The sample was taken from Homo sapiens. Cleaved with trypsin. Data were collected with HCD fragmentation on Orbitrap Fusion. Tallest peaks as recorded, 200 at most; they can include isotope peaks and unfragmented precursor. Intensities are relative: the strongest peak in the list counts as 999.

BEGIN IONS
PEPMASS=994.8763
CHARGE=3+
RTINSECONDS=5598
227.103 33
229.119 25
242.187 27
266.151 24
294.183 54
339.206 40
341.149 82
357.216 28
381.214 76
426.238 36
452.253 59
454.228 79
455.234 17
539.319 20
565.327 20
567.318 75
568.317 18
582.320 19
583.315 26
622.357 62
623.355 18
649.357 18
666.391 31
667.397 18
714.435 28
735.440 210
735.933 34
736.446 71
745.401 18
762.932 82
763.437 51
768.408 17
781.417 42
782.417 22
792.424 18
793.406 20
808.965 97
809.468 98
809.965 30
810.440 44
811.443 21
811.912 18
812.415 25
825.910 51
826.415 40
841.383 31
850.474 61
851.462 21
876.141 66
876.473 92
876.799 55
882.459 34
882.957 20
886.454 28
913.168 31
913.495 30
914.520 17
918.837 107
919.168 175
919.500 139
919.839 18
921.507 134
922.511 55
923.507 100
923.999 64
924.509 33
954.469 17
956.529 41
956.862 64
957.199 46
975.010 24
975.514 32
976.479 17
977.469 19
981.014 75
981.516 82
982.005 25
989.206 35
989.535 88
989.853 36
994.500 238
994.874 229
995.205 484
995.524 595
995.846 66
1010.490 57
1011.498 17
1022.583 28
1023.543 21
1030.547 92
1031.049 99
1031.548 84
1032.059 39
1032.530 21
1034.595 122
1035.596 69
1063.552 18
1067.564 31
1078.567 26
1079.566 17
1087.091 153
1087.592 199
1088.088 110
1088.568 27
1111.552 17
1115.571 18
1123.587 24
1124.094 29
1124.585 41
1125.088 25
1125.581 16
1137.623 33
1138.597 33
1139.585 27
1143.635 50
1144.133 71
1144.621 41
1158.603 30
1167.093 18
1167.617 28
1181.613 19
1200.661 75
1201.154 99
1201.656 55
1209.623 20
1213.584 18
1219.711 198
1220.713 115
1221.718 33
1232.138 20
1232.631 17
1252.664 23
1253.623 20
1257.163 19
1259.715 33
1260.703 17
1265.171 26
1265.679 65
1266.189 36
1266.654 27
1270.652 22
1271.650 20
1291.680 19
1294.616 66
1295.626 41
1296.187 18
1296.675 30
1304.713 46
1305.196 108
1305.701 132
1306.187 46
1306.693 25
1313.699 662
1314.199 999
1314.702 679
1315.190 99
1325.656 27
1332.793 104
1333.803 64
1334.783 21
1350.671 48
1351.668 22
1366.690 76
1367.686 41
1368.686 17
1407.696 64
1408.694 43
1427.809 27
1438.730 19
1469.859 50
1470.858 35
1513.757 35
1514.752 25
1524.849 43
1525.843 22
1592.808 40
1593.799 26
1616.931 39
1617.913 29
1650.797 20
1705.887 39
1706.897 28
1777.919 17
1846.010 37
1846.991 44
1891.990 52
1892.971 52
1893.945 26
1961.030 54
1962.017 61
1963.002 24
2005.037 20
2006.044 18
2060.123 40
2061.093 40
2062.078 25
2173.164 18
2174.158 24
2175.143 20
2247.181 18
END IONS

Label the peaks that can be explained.
y2 (294.183) | y3 (381.214) | y4 (452.253) | y5 (565.327) | y6 (622.357) | y7 (735.440) | y8 (850.474) | y9 (921.507) | y10 (1034.595) | y11 (1219.711) | y12 (1332.793) | y13 (1469.859) | y14 (1616.931) | y14^2+ (808.965) | y16 (1846.010) | y17 (1961.030) | y17^2+ (981.014) | y18 (2060.123) | y18^2+ (1030.547) | y19 (2173.164) | y19^2+ (1087.091) | y20^2+ (1143.635) | y21^2+ (1200.661) | y22^2+ (1265.171) | y23^2+ (1313.699) | y23^3+ (876.141) | y24^3+ (918.837) | y25^3+ (956.529) | b2 (229.119) | b3 (357.216) | b5 (583.315) | b7 (810.440) | b8 (923.507) | b9 (1022.583) | b10 (1137.623) | b12 (1366.690) | b13 (1513.757) | b14 (1650.797) | b14^2+ (825.910) | b15^2+ (882.459) | b16^2+ (975.010) | b21^2+ (1209.623) | y19-NH3^2+ (1078.567) | y23-H2O^2+ (1304.713) | y23-NH3^2+ (1305.196) | b3-H2O (339.206) | b7-H2O (792.424) | b7-NH3 (793.406) | b19-H2O^2+ (1115.571) | b22-H2O^2+ (1257.163) | precursor-NH3^3+ (989.206) | precursor^3+ (994.874) | internal-PE (227.103) | internal-LK (242.187) | internal-PEN (341.149) | internal-PENI (454.228) | internal-PENIL (567.318) | internal-PENI iso1 (455.234) | internal-PENIL iso1 (568.317) | y6 iso1 (623.355) | y7 iso1 (736.446) | y14^2+ iso1 (809.468) | y14^2+ iso2 (809.965) | b7 iso1 (811.443) | b14^2+ iso1 (826.415) | y23^3+ iso1 (876.473) | y23^3+ iso2 (876.799) | b15^2+ iso1 (882.957) | y24^3+ iso1 (919.168) | y24^3+ iso2 (919.500) | y24^3+ iso3 (919.839) | y9 iso1 (922.511) | b8 iso1 (924.509) | y25^3+ iso1 (956.862) | y25^3+ iso2 (957.199) | b16^2+ iso1 (975.514) | y17^2+ iso1 (981.516) | precursor-NH3^3+ iso1 (989.535) | precursor^3+ iso1 (995.205) | y18^2+ iso1 (1031.049) | y18^2+ iso2 (1031.548) | y10 iso1 (1035.596) | y19^2+ iso1 (1087.592) | y19^2+ iso2 (1088.088) | y20^2+ iso1 (1144.133) | y21^2+ iso1 (1201.154) | y21^2+ iso2 (1201.656) | y11 iso1 (1220.713) | y11 iso2 (1221.718) | y22^2+ iso1 (1265.679) | y22^2+ iso2 (1266.189) | y23-NH3^2+ iso1 (1305.701) | y23^2+ iso1 (1314.199) | y23^2+ iso2 (1314.702) | y12 iso1 (1333.803) | b12 iso1 (1367.686) | b12 iso2 (1368.686) | y13 iso1 (1470.858) | b13 iso1 (1514.752) | y17 iso1 (1962.017) | y19 iso1 (2174.158)

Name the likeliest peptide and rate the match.
DLKPENILVDNDFHIK(+57.02)IADLGLASFK
Estimated probability: 0.90